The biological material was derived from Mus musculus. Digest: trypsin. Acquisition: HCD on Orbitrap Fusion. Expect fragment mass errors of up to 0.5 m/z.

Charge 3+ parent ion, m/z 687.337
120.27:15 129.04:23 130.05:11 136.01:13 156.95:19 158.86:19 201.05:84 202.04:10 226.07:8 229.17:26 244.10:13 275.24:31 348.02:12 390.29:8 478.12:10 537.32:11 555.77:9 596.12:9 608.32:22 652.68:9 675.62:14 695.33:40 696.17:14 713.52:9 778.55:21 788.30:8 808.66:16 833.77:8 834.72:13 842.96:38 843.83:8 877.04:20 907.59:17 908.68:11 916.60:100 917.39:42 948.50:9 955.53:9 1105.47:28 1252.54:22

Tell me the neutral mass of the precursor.
It is 2058.989 Da, since (m/z − 1.00728) × 3 gives that value.

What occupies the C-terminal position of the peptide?
The residue is lysine (K).

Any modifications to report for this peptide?
No modification to report.

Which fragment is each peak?
a2 (201.05) | b2 (229.17) | y2 (275.24) | y3 (390.29) | y8^2+ (478.12) | y4 (537.32) | y5 (608.32) | y6 (695.33) | y6 iso1 (696.17) | y13^2+ (778.55) | y14^2+ (842.96) | y15-18^2+ (907.59) | y15^2+ (916.60) | b16-18^2+ (948.50) | y8 (955.53) | b9 (1105.47) | b10 (1252.54)

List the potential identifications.
DLFEERGEEFLSAFDKK
P(correct): 0.99
Close rivals: -

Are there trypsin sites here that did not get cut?
2, on the C-terminal side of R6 and K16.

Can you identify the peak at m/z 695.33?
m/z 695.33 is assigned as y6, that is, the last 6 residues (SAFDKK), charge 1+.

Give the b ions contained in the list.
b2, b9 and b10.

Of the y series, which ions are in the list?
y2, y3, y4, y5, y6, y8, y13, y14 and y15.